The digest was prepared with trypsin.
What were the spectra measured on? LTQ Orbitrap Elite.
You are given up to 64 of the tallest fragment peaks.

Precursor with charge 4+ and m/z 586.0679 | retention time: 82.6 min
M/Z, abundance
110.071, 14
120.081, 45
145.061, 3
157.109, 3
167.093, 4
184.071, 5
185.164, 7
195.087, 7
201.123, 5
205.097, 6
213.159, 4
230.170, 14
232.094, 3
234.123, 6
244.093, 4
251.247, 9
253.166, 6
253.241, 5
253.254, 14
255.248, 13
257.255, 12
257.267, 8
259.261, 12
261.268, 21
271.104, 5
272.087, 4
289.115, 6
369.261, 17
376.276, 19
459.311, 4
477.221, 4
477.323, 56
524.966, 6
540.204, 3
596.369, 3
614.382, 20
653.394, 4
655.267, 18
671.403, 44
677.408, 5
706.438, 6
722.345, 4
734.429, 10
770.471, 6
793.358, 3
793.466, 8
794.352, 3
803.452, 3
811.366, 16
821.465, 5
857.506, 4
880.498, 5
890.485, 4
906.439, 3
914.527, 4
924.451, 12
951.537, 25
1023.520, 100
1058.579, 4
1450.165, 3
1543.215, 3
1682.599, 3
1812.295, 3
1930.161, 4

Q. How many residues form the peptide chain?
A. Number of residues: 22.

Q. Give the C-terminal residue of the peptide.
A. Lysine, symbol K.

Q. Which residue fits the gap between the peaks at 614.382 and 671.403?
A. Spacing 57.021 -> glycine (G), residue mass 57.021.

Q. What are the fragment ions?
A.
mz,ion
376.276,y_1
477.323,y_2
614.382,y_3
671.403,y_4
770.471,y_5
857.506,y_6
914.527,y_7
1058.579,y_9
213.159,b_2
369.261,b_3
677.408,b_7
734.429,b_8
821.465,b_9
1023.520,b_11
459.311,y_2-H2O
596.369,y_3-H2O
653.394,y_4-H2O
803.452,b_9-H2O
890.485,b_10-H2O
924.451,b_20-NH3²⁺
185.164,a_2
706.438,a_8
793.466,a_9
145.061,internal GS
167.093,internal GH-CO
195.087,internal GH
205.097,internal FG
232.094,internal GSS
289.115,internal GGSS
110.071,Imm-H
120.081,Imm-F
230.170,whole tag

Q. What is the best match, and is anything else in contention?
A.
  VLRPPGGGSSDIFGSGSVGHTK(tmt), probability 99%